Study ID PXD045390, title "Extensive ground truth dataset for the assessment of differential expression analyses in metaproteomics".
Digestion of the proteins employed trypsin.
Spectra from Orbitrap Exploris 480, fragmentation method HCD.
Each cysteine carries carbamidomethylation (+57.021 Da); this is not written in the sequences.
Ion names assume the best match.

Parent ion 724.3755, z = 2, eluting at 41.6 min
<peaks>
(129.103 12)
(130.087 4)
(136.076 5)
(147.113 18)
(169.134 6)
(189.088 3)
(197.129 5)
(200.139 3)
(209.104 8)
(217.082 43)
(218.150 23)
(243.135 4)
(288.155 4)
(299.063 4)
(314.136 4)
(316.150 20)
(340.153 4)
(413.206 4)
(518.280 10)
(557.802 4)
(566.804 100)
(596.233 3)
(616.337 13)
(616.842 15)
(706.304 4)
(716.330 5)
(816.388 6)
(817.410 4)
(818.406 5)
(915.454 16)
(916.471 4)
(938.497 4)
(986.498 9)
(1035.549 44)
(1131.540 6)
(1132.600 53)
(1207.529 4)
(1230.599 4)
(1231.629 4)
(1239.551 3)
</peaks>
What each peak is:
y1 147.11
y2 218.15
y8 938.50
y9 1035.55
y9(2+) 518.28
y10 1132.60
y10(2+) 566.80
y11(2+) 616.34
b2 217.08
b3 316.15
b4 413.21
b10 1131.54
b11 1230.60
y1-H2O 129.10
y1-NH3 130.09
y2-H2O 200.14
y10-H2O(2+) 557.80
a2 189.09
a3 288.16
int VP-CO 169.13
int VP 197.13
Imm-Y 136.08
y11(2+) isotope 616.84
Match: TDVPPSKENYVAK
Reliability: 0.99
Mods: none
Elemental formula: C64H102N16O22
Precursor error: +0.7 ppm
Explained intensity: 82%
Backbone bonds with an ion: 7 of 12
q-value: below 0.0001
Neutral mass: 1446.736 Da
Residues the ladder does not order: T1-D2, S6-Y10